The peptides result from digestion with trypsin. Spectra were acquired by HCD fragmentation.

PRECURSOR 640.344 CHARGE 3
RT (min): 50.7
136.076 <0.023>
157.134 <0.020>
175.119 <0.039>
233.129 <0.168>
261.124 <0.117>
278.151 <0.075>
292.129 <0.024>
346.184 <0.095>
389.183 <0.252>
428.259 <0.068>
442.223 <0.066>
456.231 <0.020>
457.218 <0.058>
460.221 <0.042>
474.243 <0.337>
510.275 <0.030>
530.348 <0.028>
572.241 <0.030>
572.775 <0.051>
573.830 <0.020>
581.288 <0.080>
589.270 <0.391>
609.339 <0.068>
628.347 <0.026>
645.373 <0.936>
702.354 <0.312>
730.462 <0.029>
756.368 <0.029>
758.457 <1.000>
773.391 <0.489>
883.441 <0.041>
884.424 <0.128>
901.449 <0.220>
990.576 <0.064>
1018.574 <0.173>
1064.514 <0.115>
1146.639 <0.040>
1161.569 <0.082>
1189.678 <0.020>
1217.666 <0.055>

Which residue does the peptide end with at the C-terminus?
R = arginine.

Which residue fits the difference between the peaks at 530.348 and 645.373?
With a residue mass of 115.027, aspartate (D) matches the gap of 115.025.

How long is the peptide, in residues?
Residues: 16.

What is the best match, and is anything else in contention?
* RLFLDIPYQALDQGNR, 0.99

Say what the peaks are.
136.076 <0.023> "immonium Y"
157.134 <0.020> "unassigned"
175.119 <0.039> "y1"
233.129 <0.168> "PY-CO internal"
261.124 <0.117> "PY internal"
278.151 <0.075> "unassigned"
292.129 <0.024> "YQ internal"
346.184 <0.095> "y3"
389.183 <0.252> "PYQ internal"
428.259 <0.068> "b7^2"
442.223 <0.066> "y8-H2O^2"
456.231 <0.020> "y4-H2O"
457.218 <0.058> "y4-NH3"
460.221 <0.042> "PYQA internal"
474.243 <0.337> "y4"
510.275 <0.030> "unassigned"
530.348 <0.028> "b4"
572.241 <0.030> "y5-NH3"
572.775 <0.051> "y10-NH3^2"
573.830 <0.020> "unassigned"
581.288 <0.080> "y10^2"
589.270 <0.391> "y5"
609.339 <0.068> "b10^2"
628.347 <0.026> "b5-NH3"
645.373 <0.936> "b5"
702.354 <0.312> "y6"
730.462 <0.029> "a6"
756.368 <0.029> "y7-NH3"
758.457 <1.000> "b6"
773.391 <0.489> "y7"
883.441 <0.041> "y8-H2O"
884.424 <0.128> "y8-NH3"
901.449 <0.220> "y8"
990.576 <0.064> "a8"
1018.574 <0.173> "b8"
1064.514 <0.115> "y9"
1146.639 <0.040> "b9"
1161.569 <0.082> "y10"
1189.678 <0.020> "a10"
1217.666 <0.055> "b10"